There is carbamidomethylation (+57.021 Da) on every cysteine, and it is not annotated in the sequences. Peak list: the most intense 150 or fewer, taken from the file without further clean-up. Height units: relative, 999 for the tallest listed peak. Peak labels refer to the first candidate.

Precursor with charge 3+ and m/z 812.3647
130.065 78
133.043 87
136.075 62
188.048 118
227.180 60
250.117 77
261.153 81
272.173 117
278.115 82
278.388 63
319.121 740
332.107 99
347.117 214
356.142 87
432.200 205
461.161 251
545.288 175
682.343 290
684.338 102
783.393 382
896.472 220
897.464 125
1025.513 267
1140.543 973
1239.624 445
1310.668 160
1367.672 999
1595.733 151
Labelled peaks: 1367.672 (y12), 1140.543 (y9), 319.121 (a2), 1239.624 (y10), 783.393 (y6), 682.343 (y5), 1025.513 (y8), 461.161 (b3), 896.472 (y7), 347.117 (b2), 432.200 (y3), 545.288 (y4), 1310.668 (y11), 272.173 (y2), 684.338 (y12(2+)), 332.107 (int SED), 133.043 (a1), 278.115 (int NY), 250.117 (int NY-28), 136.075 (imm(Y))
Sequence: CWNYSEDLGAVDELTHLCPR
Certainty: 0.99
Elemental formula: C104H155N29O35S2 | Monoisotopic mass: 2434.0682 Da | Precursor error: +1.7 ppm | Observed mass: 2434.072 Da | Order not fixed by the main ion series: C1-W2, Y4-L8, P19-R20

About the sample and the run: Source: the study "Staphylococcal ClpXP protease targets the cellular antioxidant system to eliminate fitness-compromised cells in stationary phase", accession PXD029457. Sample source (organism): Staphylococcus aureus. Digestion was done with trypsin. The instrument used was Orbitrap Fusion Lumos.